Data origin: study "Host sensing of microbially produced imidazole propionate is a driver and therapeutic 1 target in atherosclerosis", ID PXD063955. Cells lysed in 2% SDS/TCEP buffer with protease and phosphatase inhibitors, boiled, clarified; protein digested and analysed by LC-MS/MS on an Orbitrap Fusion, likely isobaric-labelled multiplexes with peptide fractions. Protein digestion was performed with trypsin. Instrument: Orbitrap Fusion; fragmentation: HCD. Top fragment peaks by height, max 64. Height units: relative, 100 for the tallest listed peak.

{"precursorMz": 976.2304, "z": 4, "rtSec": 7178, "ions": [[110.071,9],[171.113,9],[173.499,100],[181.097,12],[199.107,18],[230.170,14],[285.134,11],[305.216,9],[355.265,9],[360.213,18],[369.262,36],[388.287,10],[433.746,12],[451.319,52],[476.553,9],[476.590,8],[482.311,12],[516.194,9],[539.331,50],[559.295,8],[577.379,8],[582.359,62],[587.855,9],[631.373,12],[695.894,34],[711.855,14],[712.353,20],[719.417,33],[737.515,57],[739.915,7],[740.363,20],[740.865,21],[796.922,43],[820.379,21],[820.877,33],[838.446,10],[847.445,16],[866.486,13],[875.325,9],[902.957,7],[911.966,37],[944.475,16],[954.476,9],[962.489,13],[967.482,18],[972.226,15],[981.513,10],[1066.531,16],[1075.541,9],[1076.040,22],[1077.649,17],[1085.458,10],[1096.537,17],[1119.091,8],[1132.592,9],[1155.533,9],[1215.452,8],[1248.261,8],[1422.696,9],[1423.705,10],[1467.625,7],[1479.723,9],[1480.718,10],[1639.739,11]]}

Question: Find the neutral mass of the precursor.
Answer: The neutral mass is 3900.892 Da, from (m/z − 1.00728) × 4.

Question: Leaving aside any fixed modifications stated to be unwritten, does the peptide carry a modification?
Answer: Reportable modification: yes; a TMTpro tag on the N-terminus, a TMTpro tag on K1, carbamidomethylation on C16 and a TMTpro tag on K26.

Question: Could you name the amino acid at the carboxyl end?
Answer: K, lysine.

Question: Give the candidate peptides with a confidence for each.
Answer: (tmtpro)-K(tmtpro)PENPSESDTEEPTIC(cam)GPTQDDFHMK(tmtpro)
Estimated confidence: near certain

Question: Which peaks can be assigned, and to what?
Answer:
mz,ion
451.319,y1
582.359,y2
719.417,y3
360.213,y3^2+
866.486,y4
433.746,y4^2+
981.513,y5
1096.537,y6
1422.696,y9
711.855,y9^2+
1479.723,y10
740.363,y10^2+
1639.739,y11
820.379,y11^2+
1155.533,y17^2+
737.515,b1
369.262,b1^2+
482.311,b3^2+
1077.649,b4
539.331,b4^2+
587.855,b5^2+
631.373,b6^2+
695.894,b7^2+
796.922,b9^2+
847.445,b10^2+
911.966,b11^2+
1075.541,b14^2+
838.446,b10-18^2+
902.957,b11-18^2+
967.482,b12-18^2+
1066.531,b14-18^2+
171.113,int. PT-28
181.097,int. PT-18
199.107,int. PT
285.134,int. FH
516.194,int. PSESD
110.071,imm. H
305.216,tag ion
712.353,y9^2+ isotope
740.865,y10^2+ isotope
820.877,y11^2+ isotope
1076.040,b14^2+ isotope
1423.705,y9 isotope
1480.718,y10 isotope

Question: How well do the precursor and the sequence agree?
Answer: We calculate m/z 976.2315, so the error is -1.1 ppm.